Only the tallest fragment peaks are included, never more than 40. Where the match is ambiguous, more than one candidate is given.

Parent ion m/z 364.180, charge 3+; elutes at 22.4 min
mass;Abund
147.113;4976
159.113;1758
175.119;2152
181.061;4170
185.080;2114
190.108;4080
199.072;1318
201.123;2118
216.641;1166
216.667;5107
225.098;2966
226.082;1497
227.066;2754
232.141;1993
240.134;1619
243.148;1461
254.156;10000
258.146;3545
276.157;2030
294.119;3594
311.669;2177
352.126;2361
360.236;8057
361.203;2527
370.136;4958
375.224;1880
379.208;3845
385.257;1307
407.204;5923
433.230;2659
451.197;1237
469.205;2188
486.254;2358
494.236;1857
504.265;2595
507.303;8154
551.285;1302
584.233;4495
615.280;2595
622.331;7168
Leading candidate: QD[Dehydrated]GSVDFGRK (confidence 75%); alternatively QDGS[Dehydrated]VDFGRK (confidence 10%)
The site of the modification is ambiguous.
Protein match: Fibrinogen beta chain (FGB, P02676)
Explained peaks for the first candidate: 147.113 y(1) | 360.236 y(3) | 507.303 y(4) | 254.156 y(4)^2 | 622.331 y(5) | 311.669 y(5)^2 | 361.203 y(6)^2 | 433.230 y(8)^2 | 226.082 b(2) | 370.136 b(4) | 469.205 b(5) | 584.233 b(6) | 352.126 b(4)-H2O | 451.197 b(5)-H2O

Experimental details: The sample was taken from Bos taurus. enzyme=trypsin. MS instrument: Q Exactive | fragmentation: HCD.